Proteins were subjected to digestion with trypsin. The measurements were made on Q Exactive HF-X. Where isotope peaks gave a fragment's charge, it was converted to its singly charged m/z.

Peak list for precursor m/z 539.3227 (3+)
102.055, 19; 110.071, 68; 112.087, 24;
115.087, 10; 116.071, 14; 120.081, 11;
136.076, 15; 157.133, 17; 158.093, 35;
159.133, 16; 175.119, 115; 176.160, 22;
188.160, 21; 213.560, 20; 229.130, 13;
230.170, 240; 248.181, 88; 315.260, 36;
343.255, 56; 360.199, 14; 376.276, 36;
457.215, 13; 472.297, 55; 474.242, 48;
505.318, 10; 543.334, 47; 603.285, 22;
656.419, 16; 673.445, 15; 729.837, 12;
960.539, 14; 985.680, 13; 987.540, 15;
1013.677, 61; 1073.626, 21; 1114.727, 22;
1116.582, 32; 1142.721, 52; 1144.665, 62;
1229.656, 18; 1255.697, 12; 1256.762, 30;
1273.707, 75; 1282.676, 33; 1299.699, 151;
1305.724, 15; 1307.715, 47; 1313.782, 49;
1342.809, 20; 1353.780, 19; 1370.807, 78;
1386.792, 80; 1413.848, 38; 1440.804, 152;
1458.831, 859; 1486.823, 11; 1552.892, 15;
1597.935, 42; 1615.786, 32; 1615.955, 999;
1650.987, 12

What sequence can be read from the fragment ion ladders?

The neutral mass is 1614.946 Da for the 3+ precursor at m/z 539.3227.

Series: y; read from: C-terminus; start: water plus a proton (19.018):
y1 175.119: +156.101 = R
y(n) 360.199: +185.080 = a gap that may be A + N, or G + Q (this step gives no order)
y(n) 474.242: +114.043 = N
y(n) 603.285: +129.043 = E
y(n) 960.539: +357.254 = K(+229.16)
y(n) 1073.626: +113.087 = L/I
y(n) 1144.665: +71.039 = A
y(n) 1273.707: +129.042 = E
MH+ - last y ion: 342.25 = L/I with the terminal +229.16

The b series is read from the N-terminus and starts from a proton (1.007):
b1 343.255: +342.248 = L/I with the terminal +229.16
b2 472.297: +129.042 = E
b3 543.334: +71.037 = A
b4 656.419: +113.085 = L/I
b5 1013.677: +357.258 = K(+229.16)
b6 1142.721: +129.044 = E
b7 1256.762: +114.041 = N
b8 1313.782: +57.020 = G
b9 1370.807: +57.025 = G
From the last b ion up to MH+ less water: 227.14 = a gap that may be A + R, or L/I + N, or Q + V (this step gives no order)

The complement of y 175.119 lies 71.03 from b 1370.807: A

Match: [TMT6plex]-LEALK[TMT6plex]ENGGAR, calculated mass 1614.946 Da. Caveat: nothing in these steps tells L from I.

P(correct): 99%
Identified fragments: 1615.96 (precursor) | 230.17 (whole tag) | 175.12 (y1) | 1370.81 (b9) | 1273.71 (y10) | 1144.67 (y9) | 1013.68 (b5) | 343.26 (b1) | 472.30 (b2) | 1142.72 (b6) | 1313.78 (b8) | 474.24 (y5) | 543.33 (b3) | 315.26 (a1) | 158.09 (y1-NH3) | 1256.76 (b7) | 112.09 (immonium R-NH3) | 603.29 (y6) | 1114.73 (a6) | 1073.63 (y8) | 1342.81 (a9) | 1353.78 (b9-NH3) | 102.06 (immonium E) | 656.42 (b4) | 960.54 (y7) | 360.20 (y4) | 229.13 (y2-NH3) | 985.68 (a5) | 457.22 (y5-NH3) | 1255.70 (y10-H2O)